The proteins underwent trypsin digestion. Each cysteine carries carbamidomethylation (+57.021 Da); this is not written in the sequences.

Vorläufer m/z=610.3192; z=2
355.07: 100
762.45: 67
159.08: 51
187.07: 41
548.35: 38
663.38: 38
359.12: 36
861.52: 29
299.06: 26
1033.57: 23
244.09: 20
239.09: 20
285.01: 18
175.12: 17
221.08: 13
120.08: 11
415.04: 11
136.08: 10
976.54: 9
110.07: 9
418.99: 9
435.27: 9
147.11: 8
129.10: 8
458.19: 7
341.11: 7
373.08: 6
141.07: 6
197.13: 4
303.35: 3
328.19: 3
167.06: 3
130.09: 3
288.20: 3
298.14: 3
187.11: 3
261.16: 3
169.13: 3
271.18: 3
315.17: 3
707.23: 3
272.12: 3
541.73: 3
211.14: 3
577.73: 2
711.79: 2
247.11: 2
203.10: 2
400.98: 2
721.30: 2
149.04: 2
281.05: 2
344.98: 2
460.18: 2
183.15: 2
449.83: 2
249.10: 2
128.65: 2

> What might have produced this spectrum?
- DAGDVVEVFLR: high, 99%

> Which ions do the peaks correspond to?
  762.45 y6
  159.08 a2
  187.07 b2
  663.38 y5
  359.12 b4
  861.52 y7
  1033.57 y9
  244.09 b3
  175.12 y1
  120.08 F immonium
  976.54 y8
  435.27 y3
  458.19 b5
  341.11 b4-18
  328.19 VVE internal
  288.20 y2
  261.16 FL internal
  271.18 y2-17
  272.12 GDV internal

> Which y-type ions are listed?
y1, y2, y3, y5, y6, y7, y8 and y9.

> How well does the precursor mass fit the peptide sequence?
That is an error of -0.5 ppm, since the calculated m/z is 610.3195.